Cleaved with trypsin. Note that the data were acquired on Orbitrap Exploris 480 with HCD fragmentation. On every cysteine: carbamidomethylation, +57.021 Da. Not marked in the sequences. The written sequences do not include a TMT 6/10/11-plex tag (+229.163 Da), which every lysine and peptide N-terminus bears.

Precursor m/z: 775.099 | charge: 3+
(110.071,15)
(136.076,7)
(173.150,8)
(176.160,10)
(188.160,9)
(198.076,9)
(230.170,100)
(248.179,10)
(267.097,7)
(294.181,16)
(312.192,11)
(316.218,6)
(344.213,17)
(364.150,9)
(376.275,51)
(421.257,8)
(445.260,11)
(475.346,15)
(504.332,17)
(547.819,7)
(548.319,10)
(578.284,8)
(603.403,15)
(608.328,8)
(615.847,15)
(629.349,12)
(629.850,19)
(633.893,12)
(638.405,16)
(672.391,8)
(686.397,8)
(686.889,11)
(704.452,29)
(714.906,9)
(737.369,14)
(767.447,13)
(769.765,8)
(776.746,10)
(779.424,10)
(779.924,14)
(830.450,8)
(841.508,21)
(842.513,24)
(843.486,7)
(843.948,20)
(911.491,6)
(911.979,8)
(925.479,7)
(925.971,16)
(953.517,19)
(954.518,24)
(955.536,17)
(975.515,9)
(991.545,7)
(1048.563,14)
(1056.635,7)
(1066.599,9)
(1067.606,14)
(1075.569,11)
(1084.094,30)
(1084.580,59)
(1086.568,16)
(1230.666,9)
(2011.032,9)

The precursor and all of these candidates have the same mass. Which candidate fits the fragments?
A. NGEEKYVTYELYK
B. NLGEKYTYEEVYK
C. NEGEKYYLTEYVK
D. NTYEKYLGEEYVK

D, namely NTYEKYLGEEYVK.

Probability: 99%
Fragment ions: 376.275 is y1, 475.346 is y2, 638.405 is y3, 767.447 is y4, 953.517 is y6, 1066.599 is y7, 344.213 is b1, 445.260 is b2, 608.328 is b3, 737.369 is b4, 547.819 is b5^2+, 629.349 is b6^2+, 316.218 is a1, 136.076 is imm Y, 230.170 is cleaved tag